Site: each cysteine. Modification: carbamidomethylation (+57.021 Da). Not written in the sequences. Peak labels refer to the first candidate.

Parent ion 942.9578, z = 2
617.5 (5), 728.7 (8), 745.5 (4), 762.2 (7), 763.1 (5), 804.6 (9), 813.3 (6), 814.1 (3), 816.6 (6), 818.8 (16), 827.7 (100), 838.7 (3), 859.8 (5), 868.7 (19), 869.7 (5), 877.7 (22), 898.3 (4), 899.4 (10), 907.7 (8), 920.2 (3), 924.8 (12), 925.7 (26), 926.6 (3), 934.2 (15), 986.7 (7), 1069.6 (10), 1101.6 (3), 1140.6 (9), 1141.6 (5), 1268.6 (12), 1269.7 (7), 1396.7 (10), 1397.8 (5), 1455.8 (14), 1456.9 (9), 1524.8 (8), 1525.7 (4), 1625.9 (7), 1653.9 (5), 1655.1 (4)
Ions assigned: {"y5": 617.5, "y13²⁺": 728.7, "y6": 745.5, "y7": 816.6, "y15²⁺": 827.7, "b16²⁺": 877.7, "b8": 899.4, "y16²⁺": 907.7, "precursor-H2O²⁺": 934.2, "y9": 986.7, "b10": 1069.6, "y10": 1101.6, "b11": 1140.6, "b11 13C": 1141.6, "b12": 1268.6, "b12 13C": 1269.7, "b13": 1396.7, "b13 13C": 1397.8, "y13": 1455.8, "y13 13C": 1456.9, "b14": 1524.8, "b14 13C": 1525.7, "b15": 1625.9, "y15": 1653.9, "y15 13C": 1655.1}
First choice: ACPTPKEDGLAQQQTQL
Confidence: secure
PTMs: only the fixed ones; Chemical formula: C78H129N23O29S; Theoretical neutral mass: 1883.9047 Da; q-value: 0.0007; Protein's organism: Homo sapiens; Stretches of unproven order: P3-T4, P5-E7, G9-L10

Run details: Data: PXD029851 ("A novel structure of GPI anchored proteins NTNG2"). Species sampled: Homo sapiens. HA-NTNG2 expressed in Expi293F cells, released by PI-PLC, affinity-purified, SDS-PAGE, in-gel chymotrypsin digestion; nano reversed-phase C18 LC-MS/MS on LTQ Orbitrap Velos. The sample: strain: Expi293F; material: purified protein from PI-PLC-released cell supernatant; genotype: transient expression of HA-NTNG2; extract: HA affinity purification, in-gel chymotrypsin digest. The proteins underwent chymotrypsin digestion. What were the spectra measured on? LTQ Orbitrap Velos. MS2 resolution: low (0.5 m/z tolerance).